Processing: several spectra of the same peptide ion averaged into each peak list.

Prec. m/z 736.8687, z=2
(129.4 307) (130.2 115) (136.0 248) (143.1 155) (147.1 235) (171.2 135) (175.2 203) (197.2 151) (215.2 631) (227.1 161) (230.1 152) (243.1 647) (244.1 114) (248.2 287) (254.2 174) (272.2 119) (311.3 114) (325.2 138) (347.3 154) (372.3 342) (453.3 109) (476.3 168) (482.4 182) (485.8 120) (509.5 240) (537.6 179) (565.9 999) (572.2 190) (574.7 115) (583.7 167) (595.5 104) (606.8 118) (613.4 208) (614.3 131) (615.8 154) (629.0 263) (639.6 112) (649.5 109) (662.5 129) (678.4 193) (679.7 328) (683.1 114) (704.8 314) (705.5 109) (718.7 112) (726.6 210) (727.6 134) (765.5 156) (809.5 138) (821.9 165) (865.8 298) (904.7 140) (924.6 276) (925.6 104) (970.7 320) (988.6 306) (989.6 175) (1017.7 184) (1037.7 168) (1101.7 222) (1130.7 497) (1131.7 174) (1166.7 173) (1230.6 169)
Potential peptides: {"LEEIDM(+15.99)LHEVTK": "firm"}
Modified residues: oxidation on M6
Chemical formula: C63H105N15O23S
Matched intensity: 29%
Fragment assignments: b2 = 243.1 | a2 = 215.2 | b3 = 372.3 | y8 = 988.6 | y2 = 248.2 | y1 = 147.1 | y9 = 1101.7 | y6 = 726.6 | y5 = 613.4 | y8 isotope = 989.6 | y10 = 1230.6 | y4 = 476.3 | y3 = 347.3 | y1-NH3 = 130.2

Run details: Sample species: Zea mays. Precursor fragmentation: HCD. Fragments were measured at unit resolution, so match them within 0.5 m/z.